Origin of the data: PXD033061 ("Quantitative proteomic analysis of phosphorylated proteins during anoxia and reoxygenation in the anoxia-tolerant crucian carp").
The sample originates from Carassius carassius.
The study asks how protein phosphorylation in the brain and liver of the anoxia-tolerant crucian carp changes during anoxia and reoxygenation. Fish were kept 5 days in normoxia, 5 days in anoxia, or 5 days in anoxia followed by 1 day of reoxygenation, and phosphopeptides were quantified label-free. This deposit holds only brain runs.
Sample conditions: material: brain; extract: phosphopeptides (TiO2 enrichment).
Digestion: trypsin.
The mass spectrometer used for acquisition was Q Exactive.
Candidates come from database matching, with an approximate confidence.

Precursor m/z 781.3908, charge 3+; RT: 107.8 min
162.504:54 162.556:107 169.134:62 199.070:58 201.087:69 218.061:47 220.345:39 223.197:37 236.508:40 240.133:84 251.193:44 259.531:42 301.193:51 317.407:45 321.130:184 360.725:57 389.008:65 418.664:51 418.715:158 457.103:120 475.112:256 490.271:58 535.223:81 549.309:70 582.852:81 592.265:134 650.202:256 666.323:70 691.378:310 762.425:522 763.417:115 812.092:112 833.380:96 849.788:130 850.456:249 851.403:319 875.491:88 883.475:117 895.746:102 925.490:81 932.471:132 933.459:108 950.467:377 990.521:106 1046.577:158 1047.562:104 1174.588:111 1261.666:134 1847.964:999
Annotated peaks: y5 549.31, y7 +AA 691.38, y8 +A 762.43, y9 +I 875.49, y11 +GN 1046.58, y14 +SGA 1261.67, b6 666.32, b9 +GGA 851.40, b10 +V 950.47, b5-18 535.22, b9-18 833.38, b10-18 932.47, b10-17 933.46
Putative peptide: EQASHLGGAVMSGAGNIAAATGLMK
Probability: 0.90
Mods: none
Precursor mass error: -0.5 ppm
Bond coverage: 9 of 24
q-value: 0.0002
Source protein: Beta-synuclein (LOC113057614, A0A6P6L8J5)
Residues: 57-81
Observed mass: 2341.151 Da